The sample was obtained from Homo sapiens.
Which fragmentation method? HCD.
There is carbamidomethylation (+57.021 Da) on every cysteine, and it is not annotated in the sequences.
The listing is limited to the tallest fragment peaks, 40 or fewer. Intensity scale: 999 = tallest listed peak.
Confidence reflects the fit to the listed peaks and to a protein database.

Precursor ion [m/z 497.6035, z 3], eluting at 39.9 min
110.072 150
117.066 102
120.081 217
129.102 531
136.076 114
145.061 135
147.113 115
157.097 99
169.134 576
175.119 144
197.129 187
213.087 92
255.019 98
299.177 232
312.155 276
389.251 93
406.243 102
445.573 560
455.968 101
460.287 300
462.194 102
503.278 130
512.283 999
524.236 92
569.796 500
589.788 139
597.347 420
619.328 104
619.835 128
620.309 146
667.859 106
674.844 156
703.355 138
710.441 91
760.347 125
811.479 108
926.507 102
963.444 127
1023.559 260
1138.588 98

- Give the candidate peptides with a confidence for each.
  GVPVDPDTLHATLR, very strong, 99%

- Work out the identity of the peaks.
  y9^2 = 512.283; int(VP-CO) = 169.134; y12^3 = 445.573; a2 = 129.102; y10^2 = 569.796; y5 = 597.347; y4 = 460.287; int(PVD) = 312.155; y9 = 1023.559; y5^2 = 299.177; int(VP) = 197.129; immonium H = 110.072; y1 = 175.119; y9-H2O^2 = 503.278; y11^2 isotope = 619.835; y7 = 811.479; y12^2 = 667.859; y11^2 = 619.328; y7^2 = 406.243; y8 = 926.507; b2 = 157.097; y10 = 1138.588; y3 = 389.251; int(PVDPD) = 524.236; int(DP) = 213.087